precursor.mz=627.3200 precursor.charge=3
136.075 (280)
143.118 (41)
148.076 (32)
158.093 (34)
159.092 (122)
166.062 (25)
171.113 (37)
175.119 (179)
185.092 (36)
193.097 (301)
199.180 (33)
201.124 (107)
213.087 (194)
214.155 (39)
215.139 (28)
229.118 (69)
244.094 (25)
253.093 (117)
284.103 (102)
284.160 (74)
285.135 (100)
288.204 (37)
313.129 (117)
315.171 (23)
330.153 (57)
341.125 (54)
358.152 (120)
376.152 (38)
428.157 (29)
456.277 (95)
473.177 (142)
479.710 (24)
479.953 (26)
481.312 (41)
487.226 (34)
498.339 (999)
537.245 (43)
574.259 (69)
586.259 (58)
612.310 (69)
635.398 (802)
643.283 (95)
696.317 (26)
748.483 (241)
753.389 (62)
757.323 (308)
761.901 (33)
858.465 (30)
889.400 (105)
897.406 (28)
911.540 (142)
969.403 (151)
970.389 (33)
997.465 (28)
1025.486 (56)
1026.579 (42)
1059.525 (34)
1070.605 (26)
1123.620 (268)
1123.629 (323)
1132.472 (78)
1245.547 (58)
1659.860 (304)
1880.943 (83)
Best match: YH(+57.02)DLGNPDYLHPLLR
Est. probability: 0.65
Competing matches: (+57.02)-YHDLGNPDYLHPLLR (confidence 0.25)
These differ only in where the modification sits.
Precursor neutral mass: 1878.938 Da
Fragment ions for the first candidate: Imm-Y 136.075, LG-CO internal 143.118, y1-NH3 158.093, LG internal 171.113, y1 175.119, PD-CO internal 185.092, DL-CO internal 201.124, PD internal 213.087, DL internal 229.118, y2 288.204, a2 330.153, b2 358.152, PDY internal 376.152, y7²⁺ 456.277, b3 473.177, y4-NH3 481.312, y4 498.339, b4 586.259, y5 635.398, b5 643.283, y6 748.483, y13-NH3²⁺ 753.389, b6 757.323, y13²⁺ 761.901, y7 911.540, b8 969.403, y8 1026.579, y9 1123.629, b9 1132.472, b10 1245.547

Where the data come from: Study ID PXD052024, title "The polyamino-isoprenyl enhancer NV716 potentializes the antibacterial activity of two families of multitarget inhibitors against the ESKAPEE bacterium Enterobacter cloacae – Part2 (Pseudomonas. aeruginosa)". The sample was taken from Pseudomonas aeruginosa BWHPSA046. Recorded for this sample: strain: PAO1; material: total cell lysate; extract: streptavidin enrichment of desthiobiotin-clicked proteins. Digestion: trypsin. Measured on Q Exactive Plus. These are deconvoluted peaks, so an ion of higher charge, the precursor included, can appear at its 1+ m/z.